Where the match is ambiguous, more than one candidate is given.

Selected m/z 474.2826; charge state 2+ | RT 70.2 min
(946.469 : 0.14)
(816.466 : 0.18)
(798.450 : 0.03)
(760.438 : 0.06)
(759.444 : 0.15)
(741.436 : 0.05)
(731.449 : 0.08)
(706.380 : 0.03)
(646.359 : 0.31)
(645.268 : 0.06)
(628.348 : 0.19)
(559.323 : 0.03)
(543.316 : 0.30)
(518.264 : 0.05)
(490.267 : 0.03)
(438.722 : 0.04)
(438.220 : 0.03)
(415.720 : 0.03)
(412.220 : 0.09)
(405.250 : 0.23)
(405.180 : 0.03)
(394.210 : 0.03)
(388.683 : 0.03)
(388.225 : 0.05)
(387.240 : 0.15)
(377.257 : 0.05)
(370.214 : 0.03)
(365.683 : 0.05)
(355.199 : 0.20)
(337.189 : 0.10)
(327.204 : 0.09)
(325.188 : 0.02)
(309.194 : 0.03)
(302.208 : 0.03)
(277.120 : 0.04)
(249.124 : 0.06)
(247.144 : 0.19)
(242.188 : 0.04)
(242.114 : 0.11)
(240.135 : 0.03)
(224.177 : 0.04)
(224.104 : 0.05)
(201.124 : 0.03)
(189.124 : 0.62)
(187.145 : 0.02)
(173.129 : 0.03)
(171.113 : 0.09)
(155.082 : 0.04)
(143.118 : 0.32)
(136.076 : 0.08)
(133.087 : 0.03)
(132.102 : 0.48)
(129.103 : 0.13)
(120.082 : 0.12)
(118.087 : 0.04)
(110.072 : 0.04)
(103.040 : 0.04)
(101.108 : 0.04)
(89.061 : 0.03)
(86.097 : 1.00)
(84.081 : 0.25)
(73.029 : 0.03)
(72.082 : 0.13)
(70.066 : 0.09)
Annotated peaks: 132.10 is y1+ | 189.12 is y2+ | 302.21 is y3+ | 543.32 is y6+ | 405.25 is b4+ | 559.32 is b6+ | 646.36 is b7+ | 759.44 is b8+ | 816.47 is b9+ | 171.11 is y2-H2O+ | 387.24 is b4-H2O+ | 628.35 is b7-H2O+ | 741.44 is b8-H2O+ | 798.45 is b9-H2O+ | 377.26 is a4+ | 731.45 is a8+ | 155.08 is int. PG | 173.13 is int. SL-CO | 201.12 is int. SL | 224.10 is int. PGS-H2O | 242.11 is int. PGS | 355.20 is int. PGSL | 412.22 is int. PGSLG | 70.07 is imm P | 86.10 is imm L/I
Likeliest peptide: PLPPPGSLGL
ID confidence: 99%
Lower-ranked matches: none
Cleavages seen: 5 of 9 | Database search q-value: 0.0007 | From protein: Trophinin (TRO, Q12816) | Species: Homo sapiens | Order not fixed by the main ion series: P1-P4, P5-G6

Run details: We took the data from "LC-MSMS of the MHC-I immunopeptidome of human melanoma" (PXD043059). The biological source of the sample is Homo sapiens. Sample details: extract: MHC class I immunoprecipitated peptides. No digest: the peptides were measured without adding a protease. MS used: orbitrap.